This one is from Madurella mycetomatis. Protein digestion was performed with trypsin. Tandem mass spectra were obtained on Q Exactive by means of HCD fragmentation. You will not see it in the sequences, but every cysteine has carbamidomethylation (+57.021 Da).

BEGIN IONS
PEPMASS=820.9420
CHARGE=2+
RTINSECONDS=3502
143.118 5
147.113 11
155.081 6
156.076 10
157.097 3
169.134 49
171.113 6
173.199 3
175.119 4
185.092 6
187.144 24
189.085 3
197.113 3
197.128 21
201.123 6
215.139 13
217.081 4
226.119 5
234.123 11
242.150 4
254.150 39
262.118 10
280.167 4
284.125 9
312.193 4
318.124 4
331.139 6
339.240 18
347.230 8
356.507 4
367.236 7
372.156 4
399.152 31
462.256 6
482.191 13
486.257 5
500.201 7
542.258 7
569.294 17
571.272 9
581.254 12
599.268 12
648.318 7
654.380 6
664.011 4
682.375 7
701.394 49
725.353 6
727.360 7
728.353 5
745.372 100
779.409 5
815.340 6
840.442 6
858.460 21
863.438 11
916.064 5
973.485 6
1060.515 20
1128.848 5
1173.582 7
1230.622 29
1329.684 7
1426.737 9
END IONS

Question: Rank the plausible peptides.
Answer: {"TLPVGLSDIPGEDTVK": 0.99}

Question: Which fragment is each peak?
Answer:
- int GL-CO, 143.118
- y1, 147.113
- int PG, 155.081
- int VG, 157.097
- int GL, 171.113
- a2, 187.144
- int DT-CO, 189.085
- b2-H2O, 197.128
- int LS, 201.123
- b2, 215.139
- int DT, 217.081
- int PVG, 254.150
- int PGE, 284.125
- b3, 312.193
- y3, 347.230
- int LPVG, 367.236
- int PGED, 399.152
- y4, 462.256
- int PGEDT, 500.201
- int PVGLSD, 569.294
- int PGEDTV, 599.268
- y6, 648.318
- y7-H2O, 727.360
- y7-NH3, 728.353
- y7, 745.372
- y8-H2O, 840.442
- y8, 858.460
- y9, 973.485
- y10, 1060.515
- y12, 1230.622
- y13, 1329.684
- y14, 1426.737

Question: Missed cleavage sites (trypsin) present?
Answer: Count: 0.

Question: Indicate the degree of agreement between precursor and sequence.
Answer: The computed m/z is 820.9407; the error is therefore +1.6 ppm.

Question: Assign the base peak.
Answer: The peak at m/z 745.372 belongs to y7, i.e. the last 7 residues (PGEDTVK), charge 1+.

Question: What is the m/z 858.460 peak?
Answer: Identity of m/z 858.460: y8 - the last 8 residues (IPGEDTVK), charge 1+.